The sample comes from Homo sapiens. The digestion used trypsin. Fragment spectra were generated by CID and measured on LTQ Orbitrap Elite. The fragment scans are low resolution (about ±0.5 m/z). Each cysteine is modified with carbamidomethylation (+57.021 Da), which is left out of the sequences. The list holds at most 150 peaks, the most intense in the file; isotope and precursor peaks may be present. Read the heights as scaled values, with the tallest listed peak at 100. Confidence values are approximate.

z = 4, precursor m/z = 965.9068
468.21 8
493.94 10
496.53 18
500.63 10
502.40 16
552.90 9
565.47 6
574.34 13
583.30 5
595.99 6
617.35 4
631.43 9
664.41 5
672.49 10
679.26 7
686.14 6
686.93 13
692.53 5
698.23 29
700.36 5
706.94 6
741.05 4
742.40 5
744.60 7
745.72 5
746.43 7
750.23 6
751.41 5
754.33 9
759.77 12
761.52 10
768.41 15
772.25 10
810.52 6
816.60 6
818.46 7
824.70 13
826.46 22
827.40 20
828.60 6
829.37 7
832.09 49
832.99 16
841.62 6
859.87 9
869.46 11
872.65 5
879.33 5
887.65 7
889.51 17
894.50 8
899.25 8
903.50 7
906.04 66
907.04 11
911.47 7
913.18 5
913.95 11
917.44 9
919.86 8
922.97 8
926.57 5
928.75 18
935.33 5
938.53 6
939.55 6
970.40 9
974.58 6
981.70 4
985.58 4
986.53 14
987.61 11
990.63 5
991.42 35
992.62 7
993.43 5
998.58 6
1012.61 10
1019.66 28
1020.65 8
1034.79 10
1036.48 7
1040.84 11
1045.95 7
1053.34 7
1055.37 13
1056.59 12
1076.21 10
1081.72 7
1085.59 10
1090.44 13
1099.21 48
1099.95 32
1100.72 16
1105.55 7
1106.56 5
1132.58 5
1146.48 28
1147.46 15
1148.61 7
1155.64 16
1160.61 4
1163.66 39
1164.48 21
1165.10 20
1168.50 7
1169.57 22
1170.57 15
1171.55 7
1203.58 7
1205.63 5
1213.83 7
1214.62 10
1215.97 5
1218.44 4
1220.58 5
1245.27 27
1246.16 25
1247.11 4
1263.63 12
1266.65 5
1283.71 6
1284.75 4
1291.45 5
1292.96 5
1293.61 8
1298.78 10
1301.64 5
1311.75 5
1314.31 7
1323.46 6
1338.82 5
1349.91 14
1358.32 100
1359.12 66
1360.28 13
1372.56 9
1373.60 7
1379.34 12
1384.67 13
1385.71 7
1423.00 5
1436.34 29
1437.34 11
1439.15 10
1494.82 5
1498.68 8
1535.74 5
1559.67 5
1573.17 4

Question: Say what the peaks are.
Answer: 698.23 [y5] | 991.42 [y8 +PPV] | 552.90 [y9++ +L] | 832.09 [y14++] | 889.51 [y15++ +D] | 1099.21 [y18++ +CVC] | 1163.66 [y19++ +E] | 1245.27 [y20++ +Y] | 1358.32 [y22++ +PE] | 906.04 [y22+++] | 583.30 [b5] | 826.46 [b7 +DQ] | 986.53 [b8 +C] | 493.94 [b8++] | 1146.48 [b9 +C] | 1372.56 [b11 +PE] | 686.93 [b11++] | 768.41 [b12++ +Y] | 1099.95 [b17++] | 987.61 [b8 isotope] | 1147.46 [b9 isotope] | 1373.60 [b11 isotope]

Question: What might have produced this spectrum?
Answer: LRQNADQCCPEYECVCDPVSCDLPPVPHCER
Confidence: firm

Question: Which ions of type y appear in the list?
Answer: y5, y8, y9, y14, y15, y18, y19, y20 and y22.

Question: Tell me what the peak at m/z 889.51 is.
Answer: For m/z 889.51, the assignment is y15++: the last 15 residues (DPVSCDLPPVPHCER), charge 2+.

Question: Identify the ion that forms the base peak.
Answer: m/z 1358.32, ion y22++, the last 22 residues (PEYECVCDPVSCDLPPVPHCER), charge 2+.